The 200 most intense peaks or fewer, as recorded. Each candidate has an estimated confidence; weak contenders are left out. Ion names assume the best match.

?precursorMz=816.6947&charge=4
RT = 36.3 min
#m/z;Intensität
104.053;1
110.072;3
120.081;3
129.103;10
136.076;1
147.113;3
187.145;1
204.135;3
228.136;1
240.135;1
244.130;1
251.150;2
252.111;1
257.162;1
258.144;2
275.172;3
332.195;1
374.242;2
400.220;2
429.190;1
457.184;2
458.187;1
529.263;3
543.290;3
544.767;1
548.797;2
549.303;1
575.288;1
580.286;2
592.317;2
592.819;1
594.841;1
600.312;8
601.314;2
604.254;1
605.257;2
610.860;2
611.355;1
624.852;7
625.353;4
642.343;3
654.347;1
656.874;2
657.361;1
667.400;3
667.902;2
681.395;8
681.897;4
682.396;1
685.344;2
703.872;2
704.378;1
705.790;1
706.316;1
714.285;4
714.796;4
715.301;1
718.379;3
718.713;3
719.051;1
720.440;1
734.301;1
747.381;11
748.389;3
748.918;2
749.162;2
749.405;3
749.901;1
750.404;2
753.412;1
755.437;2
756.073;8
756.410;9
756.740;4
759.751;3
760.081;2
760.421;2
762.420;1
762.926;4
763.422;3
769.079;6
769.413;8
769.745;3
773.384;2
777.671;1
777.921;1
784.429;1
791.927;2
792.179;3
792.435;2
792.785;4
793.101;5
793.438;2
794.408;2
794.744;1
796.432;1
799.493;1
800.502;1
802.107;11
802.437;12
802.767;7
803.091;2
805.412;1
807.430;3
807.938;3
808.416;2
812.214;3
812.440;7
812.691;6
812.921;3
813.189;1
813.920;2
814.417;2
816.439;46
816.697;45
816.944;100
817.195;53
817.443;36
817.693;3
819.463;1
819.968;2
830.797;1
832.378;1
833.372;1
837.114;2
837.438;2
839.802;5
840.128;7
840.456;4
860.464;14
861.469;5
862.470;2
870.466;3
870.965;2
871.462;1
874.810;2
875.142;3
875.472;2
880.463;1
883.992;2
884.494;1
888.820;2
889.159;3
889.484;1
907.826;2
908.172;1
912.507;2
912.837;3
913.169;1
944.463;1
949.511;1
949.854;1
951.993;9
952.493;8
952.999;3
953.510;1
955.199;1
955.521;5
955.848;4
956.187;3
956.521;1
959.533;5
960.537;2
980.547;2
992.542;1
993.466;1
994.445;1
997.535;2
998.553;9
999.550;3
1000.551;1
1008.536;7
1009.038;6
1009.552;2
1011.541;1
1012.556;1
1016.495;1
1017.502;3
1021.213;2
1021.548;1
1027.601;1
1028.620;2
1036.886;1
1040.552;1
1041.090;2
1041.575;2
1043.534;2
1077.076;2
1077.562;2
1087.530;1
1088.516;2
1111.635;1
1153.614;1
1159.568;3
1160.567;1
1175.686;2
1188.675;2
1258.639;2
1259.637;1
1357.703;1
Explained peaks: 147.113 is y1 +K, 204.135 is y2 +G, 275.172 is y3 +A, 332.195 is y4 +G, 543.290 is y6 +PN, 600.312 is y7 +G, 747.381 is y8 +F, 860.464 is y9 +L, 959.533 is y10 +V, 548.797 is y11++ +H, 592.317 is y12++ +S, 685.344 is y14++ +GE, 749.405 is y15++ +K, 870.466 is y17++ +IE, 951.993 is y18++ +Y, 1008.536 is y19++ +L, 1077.076 is y20++ +H, 718.379 is y20+++, 756.073 is y21+++ +I, 794.408 is y22+++ +D, 837.114 is y23+++ +K, 874.810 is y24+++ +L, 912.507 is y25+++ +I, 955.521 is y26+++ +E, 748.918 is y27++++ +K, 777.671 is y28++++ +D, 791.927 is y29++++ +G, 400.220 is b4, 529.263 is b5 +E, 642.343 is b6 +I, 755.437 is b7 +L, 998.553 is b9 +KD, 1111.635 is b10 +I, 624.852 is b11++ +H, 681.395 is b12++ +L, 762.926 is b13++ +Y, 819.463 is b14++ +I, 883.992 is b15++ +E, 769.079 is b20+++, 802.107 is b21+++ +V, 839.802 is b22+++ +L, 888.820 is b23+++ +F, 907.826 is b24+++ +G, 257.162 is y3-H2O, 258.144 is y3-NH3, 805.412 is y16-NH3++, 980.547 is b9-H2O, 129.103 is a2, 244.130 is a3, 812.440 is p-NH3++++, 816.697 is p++++, 251.150 is IH internal, 110.072 is imm(H), 120.081 is imm(F), 136.076 is imm(Y), 549.303 is y11++ M+1, 592.819 is y12++ M+1, 601.314 is y7 M+1, 625.353 is b11++ M+1, 681.897 is b12++ M+1, 682.396 is b12++ M+2, 718.713 is y20+++ M+1, 719.051 is y20+++ M+2, 748.389 is y8 M+1, 749.162 is y27++++ M+1, 749.901 is y15++ M+1, 750.404 is y15++ M+2, 756.410 is y21+++ M+1, 756.740 is y21+++ M+2, 763.422 is b13++ M+1, 769.413 is b20+++ M+1, 769.745 is b20+++ M+2, 777.921 is y28++++ M+1, 792.179 is y29++++ M+1, 792.435 is y29++++ M+2, 794.744 is y22+++ M+1, 802.437 is b21+++ M+1, 802.767 is b21+++ M+2, 812.691 is p-NH3++++ M+1, 816.944 is p++++ M+1, 817.195 is p++++ M+2, 817.443 is p++++ M+3, 819.968 is b14++ M+1, 861.469 is y9 M+1, 862.470 is y9 M+2, 870.965 is y17++ M+1, 871.462 is y17++ M+2, 875.142 is y24+++ M+1, 875.472 is y24+++ M+2, 884.494 is b15++ M+1, 889.159 is b23+++ M+1, 912.837 is y25+++ M+1, 913.169 is y25+++ M+2, 952.493 is y18++ M+1, 952.999 is y18++ M+2, 953.510 is y18++ M+3, 955.848 is y26+++ M+1, 956.187 is y26+++ M+2, 956.521 is y26+++ M+3, 960.537 is y10 M+1, 999.550 is b9 M+1, 1000.551 is b9 M+2, 1009.038 is y19++ M+1
Suggested sequence: VGDKEILKDIHLYIEKGESHVLFGPNGAGK, 99%
Modifications: none; Formula: C148H235N39O44; Precursor mass error: +4.5 ppm; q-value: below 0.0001; From protein: ABC transporter ATP-binding protein (MMP1168, Q6LY25); Protein positions: 11-40; Species: Methanococcus maripaludis; Measured neutral mass: 3262.750 Da; Residues the ladder does not order: G17-E18, P25-N26
Likely also present: GFDHFEVALAAVVQK (2+), giving 374.242 is y3, 457.184 is b4, 604.254 is b5, 1087.530 is b10

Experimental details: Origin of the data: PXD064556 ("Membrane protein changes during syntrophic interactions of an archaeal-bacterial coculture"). Organisms in this study: Nitratidesulfovibrio vulgaris str. Hildenborough and Methanococcus maripaludis S2. The sample: treatment: monoculture; material: whole cells; medium: CCMA medium, anaerobic, 37 °C; time: stationary phase. Cleaved with trypsin. Instrument: Orbitrap Exploris 480; fragmentation: HCD.